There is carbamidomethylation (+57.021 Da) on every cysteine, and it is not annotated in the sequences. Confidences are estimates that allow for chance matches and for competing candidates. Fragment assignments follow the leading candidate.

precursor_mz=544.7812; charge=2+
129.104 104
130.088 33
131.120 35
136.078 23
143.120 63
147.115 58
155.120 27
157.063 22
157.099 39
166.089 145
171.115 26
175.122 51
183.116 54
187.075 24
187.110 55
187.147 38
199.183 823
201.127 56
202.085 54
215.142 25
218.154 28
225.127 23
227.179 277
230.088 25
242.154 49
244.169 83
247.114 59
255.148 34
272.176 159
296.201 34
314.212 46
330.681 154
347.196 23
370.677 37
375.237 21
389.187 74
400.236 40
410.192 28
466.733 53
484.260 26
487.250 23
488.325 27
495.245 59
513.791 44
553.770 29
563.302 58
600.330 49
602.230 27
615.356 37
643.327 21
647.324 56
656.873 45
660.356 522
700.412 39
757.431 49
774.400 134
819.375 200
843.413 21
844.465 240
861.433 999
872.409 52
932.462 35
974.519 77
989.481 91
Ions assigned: 129.104 a2+ | 130.088 y1-NH3+ | 136.078 Y immonium | 147.115 y1+ | 157.099 b2+ | 201.127 y2-NH3+ | 218.154 y2+ | 347.196 y3+ | 410.192 y7++ | 466.733 y8++ | 484.260 y4+ | 495.245 y9++ | 647.324 y5+ | 819.375 y7+ | 932.462 y8+ | 989.481 y9+
Rank 1: VGIGDYHEAK (secure)
Monoisotopic mass: 1087.5298 Da
Mass error: +16.5 ppm
Precursor neutral mass: 1087.548 Da
Specificity: one end was not made by the enzyme

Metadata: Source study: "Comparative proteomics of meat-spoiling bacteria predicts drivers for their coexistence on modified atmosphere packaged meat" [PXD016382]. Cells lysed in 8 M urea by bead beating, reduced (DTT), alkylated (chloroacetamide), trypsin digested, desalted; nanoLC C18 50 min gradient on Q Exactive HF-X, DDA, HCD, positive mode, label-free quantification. Recorded for this sample: material: bacterial cells; medium: meat simulation medium; time: exponential growth phase. The proteins underwent trypsin digestion. Spectra from Q Exactive HF-X, fragmentation method HCD.